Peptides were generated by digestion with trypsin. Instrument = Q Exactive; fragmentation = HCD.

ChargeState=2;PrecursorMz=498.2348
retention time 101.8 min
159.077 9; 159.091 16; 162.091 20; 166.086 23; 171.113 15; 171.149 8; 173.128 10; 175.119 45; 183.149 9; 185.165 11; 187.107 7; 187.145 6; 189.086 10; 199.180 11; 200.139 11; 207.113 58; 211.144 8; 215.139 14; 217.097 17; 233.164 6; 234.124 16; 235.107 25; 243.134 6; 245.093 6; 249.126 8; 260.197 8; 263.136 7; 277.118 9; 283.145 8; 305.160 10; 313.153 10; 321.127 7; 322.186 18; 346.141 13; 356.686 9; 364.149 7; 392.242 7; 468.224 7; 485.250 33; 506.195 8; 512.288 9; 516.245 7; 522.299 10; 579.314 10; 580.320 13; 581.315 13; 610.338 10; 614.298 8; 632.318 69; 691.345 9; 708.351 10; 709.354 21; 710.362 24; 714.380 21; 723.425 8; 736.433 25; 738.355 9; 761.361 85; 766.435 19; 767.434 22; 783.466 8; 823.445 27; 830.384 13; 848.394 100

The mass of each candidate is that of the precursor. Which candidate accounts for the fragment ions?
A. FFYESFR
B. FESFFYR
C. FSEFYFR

(C)
Matched b and y ions by option: 3 for A, 6 for B and 8 for C.

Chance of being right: 99%
Peak labels:
175.119 → y(1)
207.113 → a(2)
217.097 → b(2)-H2O
235.107 → b(2)
277.118 → int. EF
305.160 → y(2)-NH3
322.186 → y(2)
346.141 → b(3)-H2O
364.149 → b(3)
468.224 → y(3)-NH3
485.250 → y(3)
632.318 → y(4)
761.361 → y(5)
830.384 → y(6)-H2O
848.394 → y(6)